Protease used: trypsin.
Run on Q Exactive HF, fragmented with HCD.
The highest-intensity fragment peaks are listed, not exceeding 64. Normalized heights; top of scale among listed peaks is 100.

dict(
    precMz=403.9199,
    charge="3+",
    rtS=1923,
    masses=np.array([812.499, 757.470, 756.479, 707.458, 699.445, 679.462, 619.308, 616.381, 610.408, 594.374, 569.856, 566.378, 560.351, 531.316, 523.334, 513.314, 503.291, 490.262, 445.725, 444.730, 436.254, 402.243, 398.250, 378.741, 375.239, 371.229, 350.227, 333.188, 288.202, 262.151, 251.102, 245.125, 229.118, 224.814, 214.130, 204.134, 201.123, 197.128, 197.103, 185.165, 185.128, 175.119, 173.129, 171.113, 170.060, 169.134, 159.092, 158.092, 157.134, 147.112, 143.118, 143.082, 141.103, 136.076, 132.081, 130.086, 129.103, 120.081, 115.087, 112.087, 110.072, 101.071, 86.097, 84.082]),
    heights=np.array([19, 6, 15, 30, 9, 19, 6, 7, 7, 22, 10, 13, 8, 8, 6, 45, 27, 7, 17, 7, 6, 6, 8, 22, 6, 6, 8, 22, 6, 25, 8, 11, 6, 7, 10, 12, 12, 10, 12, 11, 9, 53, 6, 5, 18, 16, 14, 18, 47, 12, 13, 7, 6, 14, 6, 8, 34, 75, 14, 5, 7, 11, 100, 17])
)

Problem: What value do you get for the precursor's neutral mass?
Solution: Take the m/z, subtract 1.00728, multiply what remains by 3, and you get 1208.738 Da.

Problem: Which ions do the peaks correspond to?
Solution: {"86.10": "immonium L/I", "112.09": "immonium R-NH3", "115.09": "internal-AA-CO", "143.08": "internal-AA", "143.12": "internal-LG-CO", "157.13": "a2", "158.09": "y1-NH3", "169.13": "internal-PV-CO", "171.11": "internal-LG", "175.12": "y1", "185.13": "b2", "197.13": "internal-PV", "214.13": "internal-GR", "245.13": "y2-NH3", "262.15": "y2", "333.19": "y3", "398.25": "b4", "503.29": "y5", "513.31": "y10++", "566.38": "a6", "569.86": "y11++", "594.37": "b6", "616.38": "y6", "679.46": "a7", "707.46": "b7", "812.50": "y8"}

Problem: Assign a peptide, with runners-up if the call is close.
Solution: ALGRPVLVAASR (near certain)

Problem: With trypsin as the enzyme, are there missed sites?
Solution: The peptide contains none.

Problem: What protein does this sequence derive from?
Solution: Dihydropteroate synthase (folP, A0ABY6IA65), residues 213 to 224.